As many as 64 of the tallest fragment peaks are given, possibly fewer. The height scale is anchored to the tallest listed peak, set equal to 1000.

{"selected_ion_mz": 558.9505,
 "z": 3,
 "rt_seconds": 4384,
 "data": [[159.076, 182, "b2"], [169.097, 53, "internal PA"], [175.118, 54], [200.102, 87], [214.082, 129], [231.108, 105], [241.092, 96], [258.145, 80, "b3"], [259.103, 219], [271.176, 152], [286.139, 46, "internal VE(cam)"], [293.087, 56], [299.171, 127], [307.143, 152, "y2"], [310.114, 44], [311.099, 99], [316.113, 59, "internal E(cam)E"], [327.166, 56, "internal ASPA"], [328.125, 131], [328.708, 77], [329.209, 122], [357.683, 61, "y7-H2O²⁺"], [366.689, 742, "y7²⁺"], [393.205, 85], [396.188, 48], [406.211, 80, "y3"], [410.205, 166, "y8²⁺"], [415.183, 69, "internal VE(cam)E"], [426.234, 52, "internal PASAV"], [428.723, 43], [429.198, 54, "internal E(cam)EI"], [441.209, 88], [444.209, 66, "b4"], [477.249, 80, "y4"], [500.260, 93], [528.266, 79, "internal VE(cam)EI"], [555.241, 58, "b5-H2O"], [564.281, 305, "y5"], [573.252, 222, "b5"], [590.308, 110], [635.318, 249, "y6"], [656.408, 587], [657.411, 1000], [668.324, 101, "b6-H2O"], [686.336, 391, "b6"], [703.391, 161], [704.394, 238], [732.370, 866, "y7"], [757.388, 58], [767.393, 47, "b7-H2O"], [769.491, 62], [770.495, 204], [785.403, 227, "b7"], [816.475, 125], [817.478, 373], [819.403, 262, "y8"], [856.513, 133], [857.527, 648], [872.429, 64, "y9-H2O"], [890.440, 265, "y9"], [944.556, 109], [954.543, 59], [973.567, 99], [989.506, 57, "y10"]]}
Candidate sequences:
- SAVE(cam)EIVASPASAVC(cam)K, 80%
- SAVEE(cam)IVASPASAVC(cam)K, 5%
Localization is not certain.
Neutral mass: 1673.830 Da

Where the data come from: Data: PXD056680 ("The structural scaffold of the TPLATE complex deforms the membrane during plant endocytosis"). Sample from Arabidopsis thaliana. The digestion used trypsin.